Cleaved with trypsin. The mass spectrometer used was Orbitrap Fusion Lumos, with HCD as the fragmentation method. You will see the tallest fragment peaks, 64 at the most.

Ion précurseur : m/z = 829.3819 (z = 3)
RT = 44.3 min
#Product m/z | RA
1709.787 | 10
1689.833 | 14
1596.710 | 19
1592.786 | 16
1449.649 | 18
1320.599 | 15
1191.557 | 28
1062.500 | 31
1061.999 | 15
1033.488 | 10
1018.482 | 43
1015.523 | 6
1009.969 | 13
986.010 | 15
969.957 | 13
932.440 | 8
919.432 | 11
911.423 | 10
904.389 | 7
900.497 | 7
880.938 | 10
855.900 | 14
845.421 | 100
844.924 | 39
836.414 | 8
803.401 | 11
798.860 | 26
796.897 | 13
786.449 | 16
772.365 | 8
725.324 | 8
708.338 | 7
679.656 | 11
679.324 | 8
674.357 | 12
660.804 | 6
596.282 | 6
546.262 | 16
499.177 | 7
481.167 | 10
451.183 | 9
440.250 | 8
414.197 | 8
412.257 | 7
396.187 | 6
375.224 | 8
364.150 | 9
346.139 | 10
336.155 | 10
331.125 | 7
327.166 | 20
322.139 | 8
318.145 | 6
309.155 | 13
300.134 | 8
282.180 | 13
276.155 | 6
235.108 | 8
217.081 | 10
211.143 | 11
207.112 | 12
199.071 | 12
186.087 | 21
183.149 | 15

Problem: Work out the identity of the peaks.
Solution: 546.262 y5, 674.357 y6, 803.401 y7, 932.440 y8, 1033.488 y9, 1191.557 y11, 596.282 y11^2+, 1320.599 y12, 660.804 y12^2+, 1449.649 y13, 725.324 y13^2+, 1596.710 y14, 798.860 y14^2+, 1709.787 y15, 919.432 y16^2+, 969.957 y17^2+, 1018.482 y18^2+, 1061.999 y19^2+, 217.081 b2, 364.150 b3, 451.183 b4, 1009.969 y18-NH3^2+, 199.071 b2-H2O, 346.139 b3-H2O, 336.155 a3, 309.155 int(PTQ-H2O), 322.139 int(SFS), 327.166 int(PTQ), 414.197 int(SPTQ), 440.250 int(PTQI), 1062.500 y19^2+ 13C

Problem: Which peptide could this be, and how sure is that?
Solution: [Acetyl]-SSFSPTQIFEEGTTEEKGENAR (firm, 99%)

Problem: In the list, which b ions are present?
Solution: b2, b3 and b4.